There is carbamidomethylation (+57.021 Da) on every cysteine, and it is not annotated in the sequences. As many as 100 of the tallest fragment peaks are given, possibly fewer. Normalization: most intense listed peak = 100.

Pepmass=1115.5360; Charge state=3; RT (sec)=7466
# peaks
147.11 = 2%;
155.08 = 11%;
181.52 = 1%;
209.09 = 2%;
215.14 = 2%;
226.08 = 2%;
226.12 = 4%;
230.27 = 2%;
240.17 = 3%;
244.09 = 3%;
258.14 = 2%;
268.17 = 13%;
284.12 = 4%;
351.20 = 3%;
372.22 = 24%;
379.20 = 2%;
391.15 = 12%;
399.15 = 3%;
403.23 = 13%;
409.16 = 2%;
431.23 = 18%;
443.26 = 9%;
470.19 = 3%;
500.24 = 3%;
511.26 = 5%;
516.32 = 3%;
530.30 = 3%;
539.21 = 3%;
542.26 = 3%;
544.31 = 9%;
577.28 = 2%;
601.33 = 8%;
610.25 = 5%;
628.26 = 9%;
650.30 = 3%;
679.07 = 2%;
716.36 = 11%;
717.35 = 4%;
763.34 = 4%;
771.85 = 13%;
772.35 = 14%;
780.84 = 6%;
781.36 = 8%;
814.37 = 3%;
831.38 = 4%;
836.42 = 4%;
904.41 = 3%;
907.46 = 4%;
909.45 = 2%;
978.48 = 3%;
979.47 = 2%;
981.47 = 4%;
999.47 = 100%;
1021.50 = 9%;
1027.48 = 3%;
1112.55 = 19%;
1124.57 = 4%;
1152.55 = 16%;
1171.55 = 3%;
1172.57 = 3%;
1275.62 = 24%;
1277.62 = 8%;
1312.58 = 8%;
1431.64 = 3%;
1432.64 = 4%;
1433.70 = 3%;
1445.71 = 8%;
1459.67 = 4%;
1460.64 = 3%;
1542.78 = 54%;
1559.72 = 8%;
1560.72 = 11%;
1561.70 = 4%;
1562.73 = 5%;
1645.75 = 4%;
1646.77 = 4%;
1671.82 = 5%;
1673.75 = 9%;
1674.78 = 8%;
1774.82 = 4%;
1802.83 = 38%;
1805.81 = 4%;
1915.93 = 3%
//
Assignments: 147.11 y1+ +K; 372.22 y3+ +PQ; 443.26 y4+ +A; 530.30 y5+ +S; 601.33 y6+ +A; 716.36 y7+ +D; 831.38 y8+ +D; 999.47 y10+ +PA; 500.24 y10++; 1112.55 y11+ +I; 1275.62 y12+ +Y; 1445.71 y14+ +GL; 1542.78 y15+ +P; 1671.82 y16+ +E; 244.09 b2+ +NE; 836.42 b7+; 907.46 b8+ +A; 1021.50 b9+ +N; 511.26 b9++; 1152.55 b10+ +M; 1312.58 b11+ +C; 1459.67 b12+ +F; 1560.72 b13+ +T; 780.84 b13++; 1673.75 b14+ +I; 1802.83 b15+ +E; 258.14 y2-NH3+; 814.37 y8-NH3+; 981.47 y10-H2O+; 226.08 b2-H2O+; 577.28 b5-NH3+; 771.85 b13-H2O++; 772.35 b13-NH3++; 1431.64 a12+; 1774.82 a15+; 155.08 PG internal; 215.14 TI internal; 226.12 PQ internal; 268.17 PGL internal; 284.12 EPG internal; 399.15 PADD internal; 431.23 PGLY internal; 544.31 PGLYI internal; 1432.64 a12+ 13C
Candidate: NEPRPIEANMCFTIEPGLYIPADDASAPQK - secure
Mass error: +0.3 ppm | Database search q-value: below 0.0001 | Protein: Xaa-Pro aminopeptidase (B9G79_17310, A0A1Z3NCK7)

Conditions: The sample: organism: Bdellovibrio bacteriovorus; material: cells; extract: whole cell extract; method: Q Exactive, HCD, 120 min gradient. Proteins were proteolysed with trypsin. MS/MS fragmentation: HCD.